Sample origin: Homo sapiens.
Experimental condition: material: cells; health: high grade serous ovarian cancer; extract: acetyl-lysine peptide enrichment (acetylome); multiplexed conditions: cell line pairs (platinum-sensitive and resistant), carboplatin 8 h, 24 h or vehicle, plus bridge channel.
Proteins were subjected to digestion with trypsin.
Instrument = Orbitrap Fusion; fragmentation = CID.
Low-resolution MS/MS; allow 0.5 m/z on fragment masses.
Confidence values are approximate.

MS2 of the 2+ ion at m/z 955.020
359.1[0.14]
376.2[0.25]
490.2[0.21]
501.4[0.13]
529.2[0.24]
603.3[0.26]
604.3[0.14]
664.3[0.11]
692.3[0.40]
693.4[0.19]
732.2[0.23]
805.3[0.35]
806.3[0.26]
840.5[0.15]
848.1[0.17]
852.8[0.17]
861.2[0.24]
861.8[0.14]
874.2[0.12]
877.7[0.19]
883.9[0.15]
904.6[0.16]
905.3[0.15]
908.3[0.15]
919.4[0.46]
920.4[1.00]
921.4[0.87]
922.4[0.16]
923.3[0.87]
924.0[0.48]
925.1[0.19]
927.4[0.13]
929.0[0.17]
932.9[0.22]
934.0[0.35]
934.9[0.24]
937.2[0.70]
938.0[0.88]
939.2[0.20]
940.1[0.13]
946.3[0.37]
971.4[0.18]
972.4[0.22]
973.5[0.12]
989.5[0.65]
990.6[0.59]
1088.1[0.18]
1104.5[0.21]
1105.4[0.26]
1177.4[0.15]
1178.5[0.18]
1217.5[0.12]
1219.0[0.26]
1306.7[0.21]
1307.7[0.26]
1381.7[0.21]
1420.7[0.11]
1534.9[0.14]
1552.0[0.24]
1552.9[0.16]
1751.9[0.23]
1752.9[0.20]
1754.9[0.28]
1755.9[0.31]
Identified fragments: 376.2 = y1; 490.2 = y2; 603.3 = y3; 732.2 = y4; 989.5 = y6; 1104.5 = y7; 1217.5 = y8; 359.1 = b1; 529.2 = b2; 692.3 = b3; 805.3 = b4; 920.4 = b5; 1177.4 = b7; 1306.7 = b8; 972.4 = y6-NH3; 664.3 = a3; 946.3 = prec-H2O++; 693.4 = b3 iso1; 973.5 = y6-NH3 iso1
Likeliest peptide: (+229.16)-EK(+42.01)YIDQEELNK(+229.16)
Estimated confidence: 0.99
Calculated mass: 1908.0246 Da
Share of listed intensity explained: 31%
Cleavages seen: 9 of 10
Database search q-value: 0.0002
Order not shown by the fragments: Q6-E7